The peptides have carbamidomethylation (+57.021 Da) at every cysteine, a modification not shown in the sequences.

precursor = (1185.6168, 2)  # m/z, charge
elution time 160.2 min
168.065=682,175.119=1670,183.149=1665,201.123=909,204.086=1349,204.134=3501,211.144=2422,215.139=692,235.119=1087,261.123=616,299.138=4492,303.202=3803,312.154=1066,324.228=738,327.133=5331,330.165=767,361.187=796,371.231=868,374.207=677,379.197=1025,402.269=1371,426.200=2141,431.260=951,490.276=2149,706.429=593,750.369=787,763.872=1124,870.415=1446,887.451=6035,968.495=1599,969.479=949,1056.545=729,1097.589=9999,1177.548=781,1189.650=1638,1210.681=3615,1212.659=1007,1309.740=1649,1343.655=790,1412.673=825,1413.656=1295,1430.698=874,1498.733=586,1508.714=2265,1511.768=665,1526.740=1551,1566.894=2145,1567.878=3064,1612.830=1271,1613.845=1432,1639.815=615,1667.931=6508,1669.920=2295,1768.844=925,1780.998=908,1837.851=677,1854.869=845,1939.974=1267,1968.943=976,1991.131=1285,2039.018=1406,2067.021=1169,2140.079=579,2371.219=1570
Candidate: YYVATDVRPTCSLLESLVVGK
Posterior probability: 0.99
PTMs: only the fixed ones
Molecular formula: C106H172N26O33S
Share of listed intensity explained: 31%
Cleavages seen: 10 of 20
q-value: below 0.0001
Residues the ladder does not order: A4-R8, P9-S12, S16-L17, G20-K21
What each peak is: 204.134 y2, 303.202 y3, 402.269 y4, 327.133 b2, 426.200 b3, 968.495 b8, 1413.656 b12, 1526.740 b13, 763.872 b13++, 1639.815 b14, 1768.844 b15, 1968.943 b17, 1508.714 b13-H2O, 1837.851 b16-H2O, 299.138 a2, 1498.733 a13, 312.154 int. LES-H2O, 330.165 int. LES
Looks chimeric with: SKYPLITGSLVLPIPHYPAFR [z=2] - 175.119 y1, 379.197 b3, 490.276 y4, 887.451 y7, 1097.589 y9, 1309.740 y11, 1667.931 y15, 1780.998 y16

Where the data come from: Species: Schistosoma mansoni. Recorded for this sample: material: male posterior third (back end); time: adult, 45 days after mouse infection; sex: male. The proteins underwent trypsin digestion.